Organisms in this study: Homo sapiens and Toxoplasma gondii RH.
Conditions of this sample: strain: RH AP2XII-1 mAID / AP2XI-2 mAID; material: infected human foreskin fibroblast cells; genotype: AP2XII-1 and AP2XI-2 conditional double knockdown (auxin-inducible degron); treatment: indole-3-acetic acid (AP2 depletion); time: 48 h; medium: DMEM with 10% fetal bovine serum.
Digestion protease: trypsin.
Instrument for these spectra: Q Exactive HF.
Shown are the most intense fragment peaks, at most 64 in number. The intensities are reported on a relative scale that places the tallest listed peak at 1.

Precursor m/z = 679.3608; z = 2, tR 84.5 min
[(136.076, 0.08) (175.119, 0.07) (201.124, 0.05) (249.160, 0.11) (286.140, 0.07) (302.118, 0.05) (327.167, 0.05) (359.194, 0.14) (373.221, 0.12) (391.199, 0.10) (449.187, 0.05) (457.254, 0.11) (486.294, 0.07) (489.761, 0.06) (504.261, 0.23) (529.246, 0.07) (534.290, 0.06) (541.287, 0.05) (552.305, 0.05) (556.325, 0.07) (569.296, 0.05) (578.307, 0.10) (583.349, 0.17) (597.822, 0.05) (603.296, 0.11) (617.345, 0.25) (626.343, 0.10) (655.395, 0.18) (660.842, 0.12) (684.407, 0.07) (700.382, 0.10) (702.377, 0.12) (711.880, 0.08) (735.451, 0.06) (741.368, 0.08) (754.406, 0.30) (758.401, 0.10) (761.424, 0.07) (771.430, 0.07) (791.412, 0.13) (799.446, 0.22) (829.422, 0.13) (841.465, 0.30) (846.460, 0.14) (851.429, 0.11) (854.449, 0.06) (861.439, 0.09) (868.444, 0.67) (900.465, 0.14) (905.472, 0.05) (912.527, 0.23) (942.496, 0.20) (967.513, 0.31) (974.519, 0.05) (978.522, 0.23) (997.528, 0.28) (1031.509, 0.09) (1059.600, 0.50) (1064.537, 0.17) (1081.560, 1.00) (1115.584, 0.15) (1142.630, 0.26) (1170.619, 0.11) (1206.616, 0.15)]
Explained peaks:
1081.560  y9
868.444  y7
967.513  y8
754.406  y6
617.345  y5
504.261  y4
1064.537  b9-H2O
373.221  y3
249.160  a2
851.429  y7-NH3
391.199  b3
741.368  b6
136.076  imm. Y
175.119  y1
854.449  b7
597.822  y10++
541.287  y9++
Putative IDs:
  YINVNHLMPTR	99%
Elemental formula: C60H96N18O16S | Theoretical neutral mass: 1356.6972 Da | Error: +7.2 ppm | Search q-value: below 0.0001 | Precursor neutral mass: 1356.707 Da | Residues whose order the peaks leave open: P9-T10
Likely interfering peptide: NPEGLVLHGHHWVVPNAR, charge 3, m/z 678.03; its peaks: y4 457.254, y5 556.325, y6 655.395, y7 841.465, y9 1115.584